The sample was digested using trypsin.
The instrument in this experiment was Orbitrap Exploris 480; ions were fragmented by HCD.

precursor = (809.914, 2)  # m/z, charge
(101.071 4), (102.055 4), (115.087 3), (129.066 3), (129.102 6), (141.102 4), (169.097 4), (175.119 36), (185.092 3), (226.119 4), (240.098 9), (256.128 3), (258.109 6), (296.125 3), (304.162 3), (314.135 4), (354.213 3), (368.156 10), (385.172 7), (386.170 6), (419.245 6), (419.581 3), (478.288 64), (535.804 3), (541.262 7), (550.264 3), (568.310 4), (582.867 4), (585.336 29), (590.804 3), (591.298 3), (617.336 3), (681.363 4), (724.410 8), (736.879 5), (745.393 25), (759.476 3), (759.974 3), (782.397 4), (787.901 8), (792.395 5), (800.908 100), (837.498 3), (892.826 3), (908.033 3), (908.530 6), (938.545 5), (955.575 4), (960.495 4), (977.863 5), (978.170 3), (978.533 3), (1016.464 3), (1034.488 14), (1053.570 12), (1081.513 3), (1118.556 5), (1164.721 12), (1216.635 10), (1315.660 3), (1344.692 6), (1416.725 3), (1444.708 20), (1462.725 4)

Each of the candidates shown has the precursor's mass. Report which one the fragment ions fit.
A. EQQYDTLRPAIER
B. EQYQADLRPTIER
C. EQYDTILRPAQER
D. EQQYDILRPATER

EQQYDTLRPAIER (A). Count the b and y ions that match: 14 for A, 8 for B, 7 for C and 12 for D.

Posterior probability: 99%
Peak assignments: Q immonium (101.071); a1 (102.055); internal PA-28 (141.102); internal PA (169.097); y1 (175.119); b2-18 (240.098); b2 (258.109); y2 (304.162); b3-18 (368.156); b3 (386.170); y8(2+) (478.288); y9(2+) (535.804); y5-17 (568.310); y5 (585.336); y10(2+) (617.336); y11(2+) (681.363); y6-17 (724.410); y12-17(2+) (736.879); y12(2+) (745.393); parent-18(2+) (800.908); y7-17 (837.498); y8-17 (938.545); y8 (955.575); b8 (1034.488); y9-17 (1053.570); y10-17 (1216.635); b11 (1315.660); y11-17 (1344.692); b12 (1444.708)